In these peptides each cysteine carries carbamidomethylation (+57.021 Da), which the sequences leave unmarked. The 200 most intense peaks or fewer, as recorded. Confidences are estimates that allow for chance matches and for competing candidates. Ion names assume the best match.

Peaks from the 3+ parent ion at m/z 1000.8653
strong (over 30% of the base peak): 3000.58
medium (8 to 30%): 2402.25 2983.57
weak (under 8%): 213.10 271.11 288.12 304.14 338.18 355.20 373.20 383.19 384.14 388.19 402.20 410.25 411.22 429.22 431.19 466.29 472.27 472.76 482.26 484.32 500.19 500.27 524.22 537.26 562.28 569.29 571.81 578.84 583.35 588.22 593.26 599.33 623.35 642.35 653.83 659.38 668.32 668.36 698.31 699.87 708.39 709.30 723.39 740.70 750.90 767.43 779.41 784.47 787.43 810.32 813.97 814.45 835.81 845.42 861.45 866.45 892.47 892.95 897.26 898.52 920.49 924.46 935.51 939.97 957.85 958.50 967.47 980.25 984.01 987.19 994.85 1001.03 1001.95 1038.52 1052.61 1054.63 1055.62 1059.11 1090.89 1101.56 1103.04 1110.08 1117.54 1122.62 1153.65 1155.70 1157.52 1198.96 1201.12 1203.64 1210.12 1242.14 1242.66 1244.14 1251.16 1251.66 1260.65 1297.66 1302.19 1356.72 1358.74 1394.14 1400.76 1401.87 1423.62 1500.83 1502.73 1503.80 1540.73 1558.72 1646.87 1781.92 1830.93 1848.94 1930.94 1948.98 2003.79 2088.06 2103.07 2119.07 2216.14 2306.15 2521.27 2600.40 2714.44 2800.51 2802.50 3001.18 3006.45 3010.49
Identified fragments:
| m/z | ion |
|---|---|
| 583.35 | y5 |
| 1052.61 | y10 |
| 1153.65 | y11 |
| 1500.83 | y14 |
| 779.41 | y15(2+) |
| 1781.92 | y17 |
| 939.97 | y18(2+) |
| 2103.07 | y20 |
| 2216.14 | y21 |
| 2402.25 | y23 |
| 1251.16 | y24(2+) |
| 2600.40 | y25 |
| 2800.51 | y27 |
| 1400.76 | y27(2+) |
| 957.85 | y28(3+) |
| 288.12 | b3 |
| 500.27 | b5 |
| 599.33 | b6 |
| 898.52 | b9 |
| 1122.62 | b11 |
| 1356.72 | b13 |
| 750.90 | b15(2+) |
| 924.46 | b18(2+) |
| 1948.98 | b19 |
| 1242.14 | y24-H2O(2+) |
| 1242.66 | y24-NH3(2+) |
| 383.19 | b4-H2O |
| 482.26 | b5-H2O |
| 668.36 | b7-H2O |
| 767.43 | b8-H2O |
| 1930.94 | b19-H2O |
| 994.85 | precursor-H2O(3+) |
| 3000.58 | precursor |
| 1251.66 | y24(2+) 13C |
Ranking:
* EASIVVSVLHSPHSGPSYTPATSITPPIR (90%)
Mods: none
Elemental formula: C134H214N36O42
Intensity explained: 71%
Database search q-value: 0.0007
Protein match: Basement membrane-specific heparan sulfate proteoglycan core protein (Hspg2, E9PZ16)
Position in protein: 2126-2154

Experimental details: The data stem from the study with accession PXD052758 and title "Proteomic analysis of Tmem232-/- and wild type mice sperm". Species: Mus musculus. The sample: material: sperm from caudal epididymis; time: 8 weeks old; multiplexed genotypes: Tmem232 knockout and wild type. The digest was prepared with trypsin. Mass spectrometer: timsTOF Pro. Where isotope peaks gave a fragment's charge, it was converted to its singly charged m/z.